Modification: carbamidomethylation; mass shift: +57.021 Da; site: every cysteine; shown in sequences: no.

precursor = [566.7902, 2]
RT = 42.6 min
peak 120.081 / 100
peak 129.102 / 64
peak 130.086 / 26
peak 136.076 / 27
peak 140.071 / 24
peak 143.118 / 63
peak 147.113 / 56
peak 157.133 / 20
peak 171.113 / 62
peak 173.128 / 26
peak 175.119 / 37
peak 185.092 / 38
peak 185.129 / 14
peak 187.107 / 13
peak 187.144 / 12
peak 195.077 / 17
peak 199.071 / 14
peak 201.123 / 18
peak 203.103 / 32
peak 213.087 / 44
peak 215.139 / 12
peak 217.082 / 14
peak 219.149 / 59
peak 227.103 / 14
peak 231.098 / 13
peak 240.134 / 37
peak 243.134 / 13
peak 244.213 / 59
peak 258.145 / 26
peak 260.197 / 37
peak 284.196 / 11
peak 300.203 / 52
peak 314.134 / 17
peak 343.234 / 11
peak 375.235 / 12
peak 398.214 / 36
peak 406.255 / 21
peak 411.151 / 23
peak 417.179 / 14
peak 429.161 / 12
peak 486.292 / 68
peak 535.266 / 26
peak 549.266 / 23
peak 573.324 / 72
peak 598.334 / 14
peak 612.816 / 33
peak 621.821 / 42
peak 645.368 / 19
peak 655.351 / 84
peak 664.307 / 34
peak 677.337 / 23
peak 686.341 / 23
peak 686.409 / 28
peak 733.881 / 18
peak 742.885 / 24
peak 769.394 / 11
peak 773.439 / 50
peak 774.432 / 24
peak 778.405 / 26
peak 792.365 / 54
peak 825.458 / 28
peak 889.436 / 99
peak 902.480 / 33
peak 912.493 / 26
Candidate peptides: {"ETESLSPELK": 0.99}
PTMs: none; Theoretical neutral mass: 1131.5659 Da; Precursor error: -0.1 ppm; Explained intensity: 26%; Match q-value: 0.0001; Protein: Serine-threonine-isoleucine rich protein (EHI_098510, C4LXD1); Protein's organism: Entamoeba histolytica; Observed mass: 1131.566 Da
Peak labels: {"147.113": "y1", "260.197": "y2", "486.292": "y4", "573.324": "y5", "686.409": "y6", "773.439": "y7", "902.480": "y8", "231.098": "b2", "129.102": "y1-H2O", "130.086": "y1-NH3", "213.087": "b2-H2O", "429.161": "b4-H2O", "203.103": "a2", "314.134": "SPE internal"}

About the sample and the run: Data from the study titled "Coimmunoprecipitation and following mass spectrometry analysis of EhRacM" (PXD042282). Sampled organism(s): Entamoeba histolytica HM-1:IMSS. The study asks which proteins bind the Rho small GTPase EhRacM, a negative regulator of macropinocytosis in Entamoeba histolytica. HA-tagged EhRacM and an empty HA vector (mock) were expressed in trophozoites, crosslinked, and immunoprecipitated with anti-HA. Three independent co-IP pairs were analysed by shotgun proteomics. Experimental condition: strain: HM-1:IMSS; material: trophozoites; genotype: HA-EhRacM overexpression; treatment: DSP crosslinking; medium: BIS medium; extract: anti-HA co-immunoprecipitation eluate. The digesting enzyme was trypsin. Acquisition was done on Orbitrap Fusion Lumos.